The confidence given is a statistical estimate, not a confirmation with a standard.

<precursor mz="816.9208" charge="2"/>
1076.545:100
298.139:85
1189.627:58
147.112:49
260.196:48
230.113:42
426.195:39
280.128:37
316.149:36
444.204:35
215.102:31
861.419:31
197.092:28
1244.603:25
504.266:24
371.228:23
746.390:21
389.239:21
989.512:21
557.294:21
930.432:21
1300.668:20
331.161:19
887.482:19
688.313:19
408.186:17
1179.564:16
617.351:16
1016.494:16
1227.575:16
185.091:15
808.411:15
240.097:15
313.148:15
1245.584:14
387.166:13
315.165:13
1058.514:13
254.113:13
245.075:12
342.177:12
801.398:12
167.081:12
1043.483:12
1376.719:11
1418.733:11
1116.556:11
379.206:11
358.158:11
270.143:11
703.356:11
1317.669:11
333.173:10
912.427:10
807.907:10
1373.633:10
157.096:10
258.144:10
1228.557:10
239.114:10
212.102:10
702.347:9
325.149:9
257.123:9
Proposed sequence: QQFLNDLRNDIEK, strong
PTMs: none
Formula: C70H113N21O24
Explained intensity: 22%
Bond coverage: 6 of 12
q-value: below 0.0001
Protein: Protein transport protein Sec24D (SEC24D, O94855)
Protein positions: 671-683
Protein's organism: Homo sapiens
Neutral mass: 1631.827 Da
Assignments:
mz,ion
147.112,y1
239.114,b2-H2O
240.097,b2-NH3
257.123,b2
258.144,y2-H2O
358.158,int(DIE)
371.228,y3-H2O
387.166,b3-NH3
389.239,y3
504.266,y4
807.907,precursor-H2O^2
808.411,precursor-NH3^2
887.482,y7
1116.556,y9
1227.575,b10-NH3
1244.603,b10
1376.719,y11

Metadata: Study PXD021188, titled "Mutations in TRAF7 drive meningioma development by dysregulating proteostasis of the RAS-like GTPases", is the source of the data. Biological source: Homo sapiens. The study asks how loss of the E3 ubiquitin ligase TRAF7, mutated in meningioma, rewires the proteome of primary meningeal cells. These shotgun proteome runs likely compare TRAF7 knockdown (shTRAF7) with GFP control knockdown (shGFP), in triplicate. Tryptic digests of meningeal cells; about 3 µg peptides on an Ultimate 3000 RSLCnano with in-house C18 column and 140 min gradient, coupled to a Q Exactive HF; data-dependent top-16 acquisition, positive mode, HCD. Recorded for this sample: material: primary meningeal cells; extract: tryptic digest, total proteome. Digestion of the proteins employed trypsin. Measurements were performed with Q Exactive HF as the instrument.